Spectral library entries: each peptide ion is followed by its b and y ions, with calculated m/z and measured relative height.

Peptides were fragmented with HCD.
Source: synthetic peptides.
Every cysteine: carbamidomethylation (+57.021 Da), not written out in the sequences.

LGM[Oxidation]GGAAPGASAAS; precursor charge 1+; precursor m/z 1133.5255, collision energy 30
-----
1028.48   0.020 b13
957.45   0.030 b12
886.41   0.030 b11
816.38   0.010 y11
799.38   0.060 b10
728.34   0.040 b9
671.32   0.010 b8
631.30   0.140 y8
574.27   0.100 b7
560.27   1.000 y7
503.23   0.040 b6
-----

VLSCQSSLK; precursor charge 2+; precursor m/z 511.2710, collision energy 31
-----
922.47   0.170 y8
809.38   1.000 y7
722.35   0.130 y6
562.32   0.080 y5
461.74   0.030 y8^2+
434.26   0.070 y4
405.19   0.030 y7^2+
361.68   0.020 y6^2+
347.23   0.040 y3
300.19   0.020 b3
260.20   0.010 y2
213.16   0.170 b2
147.11   0.050 y1
-----

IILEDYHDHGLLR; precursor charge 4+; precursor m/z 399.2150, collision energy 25
-----
847.45   0.040 y7
710.39   0.100 y6
684.34   0.400 y11^2+
627.80   1.000 y10^2+
595.37   0.130 y5
563.28   0.680 y9^2+
505.76   0.240 y8^2+
494.26   0.050 y12^3+
458.31   0.100 y4
456.56   0.350 y11^3+
424.23   0.190 y7^2+
418.87   0.010 y10^3+
401.29   0.020 y3
375.85   0.020 y9^3+
355.70   0.030 y6^2+
337.51   0.080 y8^3+
298.19   0.030 y5^2+
288.20   0.030 y2
283.16   0.010 y7^3+
227.18   0.160 b2
175.12   0.040 y1
-----

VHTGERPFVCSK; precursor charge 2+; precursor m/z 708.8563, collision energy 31
-----
1270.60   0.050 b11
1183.57   0.070 b10
1180.58   1.000 y10
1079.53   0.340 y9
1023.54   0.170 b9
1022.51   0.020 y8
924.47   0.060 b8
893.47   0.080 y7
737.37   0.110 y6
680.35   0.090 b6
659.32   0.690 y11^2+
635.80   0.100 b11^2+
592.29   0.120 b10^2+
590.79   0.110 y10^2+
524.25   0.030 b5
512.27   0.040 b9^2+
493.24   0.060 y4
462.74   0.020 b8^2+
394.18   0.240 y3
338.18   0.150 b3
237.13   0.960 b2
234.14   0.170 y2
147.11   0.120 y1
-----

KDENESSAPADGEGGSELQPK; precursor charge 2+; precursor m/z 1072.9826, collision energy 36
-----
1901.84   0.010 y19
1660.66   0.020 b17
1529.71   0.030 y16
1444.58   0.010 b15
1442.68   0.030 y15
1355.64   0.040 y14
1330.54   0.030 b13
1284.61   0.330 y13
1201.50   0.020 b12
1187.55   0.040 y12
1144.48   0.080 b11
1116.52   0.050 y11
1029.45   0.060 b10
1001.49   0.210 y10
958.41   0.030 b9
861.36   0.370 b8
815.43   0.130 y8
790.32   0.090 b7
758.40   0.010 y7
703.29   0.100 b6
701.38   0.030 y6
694.28   0.020 b14^2+
616.26   0.120 b5
614.35   0.040 y5
601.25   0.030 b12^2+
487.21   0.060 b4
485.31   0.110 y4
373.17   0.100 b3
372.22   0.050 y3
244.17   1.000 y2
244.13   0.110 b2
147.11   0.230 y1
-----

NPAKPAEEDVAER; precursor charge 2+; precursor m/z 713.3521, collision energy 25
-----
1214.60   0.030 y11
1143.56   0.090 y10
1015.47   1.000 y9
952.44   0.020 b9
918.42   0.030 y8
847.38   0.010 y7
718.34   0.030 y6
656.33   0.100 y12^2+
607.80   0.090 y11^2+
572.29   0.140 y10^2+
508.24   0.020 y9^2+
474.27   0.050 y4
411.24   0.200 b4
283.14   0.200 b3
212.10   0.240 b2
175.12   0.030 y1
-----

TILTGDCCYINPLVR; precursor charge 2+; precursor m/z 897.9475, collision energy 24
-----
1620.78   0.020 b14
1580.76   0.250 y13
1467.67   0.530 y12
1366.62   0.650 y11
1311.57   0.120 b11
1309.60   0.190 y10
1197.53   0.110 b10
1194.58   0.300 y9
1084.44   0.060 b9
1034.55   0.250 y8
921.38   0.030 b8
874.51   0.290 y7
847.42   0.020 y14^2+
790.88   1.000 y13^2+
761.35   0.030 b7
734.34   0.550 y12^2+
711.45   0.300 y6
683.82   0.040 y11^2+
655.30   0.020 y10^2+
601.32   0.060 b6
598.37   0.750 y5
597.79   0.050 y9^2+
486.29   0.030 b5
484.32   0.830 y4
429.27   0.190 b4
387.27   0.040 y3
328.22   0.300 b3
274.19   0.110 y2
215.14   0.780 b2
175.12   0.250 y1
-----

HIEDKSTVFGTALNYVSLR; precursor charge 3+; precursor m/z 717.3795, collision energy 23
-----
1240.67   0.375 y11
1093.60   0.625 y10
1036.58   0.250 y9
1007.04   0.125 y18^2+
950.49   0.500 y17^2+
935.53   0.500 y8
910.46   0.250 b8
888.45   0.250 b16^2+
864.49   0.875 y7
838.92   0.250 b15^2+
757.39   0.250 b14^2+
751.41   1.000 y6
700.36   0.750 b13^2+
643.82   0.750 b12^2+
637.37   0.375 y5
620.84   0.250 y11^2+
608.30   0.375 b11^2+
557.78   0.250 b10^2+
529.27   0.500 b9^2+
474.30   0.250 y4
455.74   0.500 b8^2+
375.24   0.375 y3
251.15   0.375 b2
-----

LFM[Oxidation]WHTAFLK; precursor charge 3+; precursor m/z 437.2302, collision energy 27
-----
1050.49   0.080 b8
902.49   0.250 y7
716.41   0.190 y6
598.80   1.000 y9^2+
579.35   0.170 y5
525.27   0.610 y8^2+
478.30   0.070 y4
451.75   0.140 y7^2+
407.27   0.050 y3
358.71   0.070 y6^2+
261.16   0.070 b2
260.20   0.080 y2
147.11   0.180 y1
-----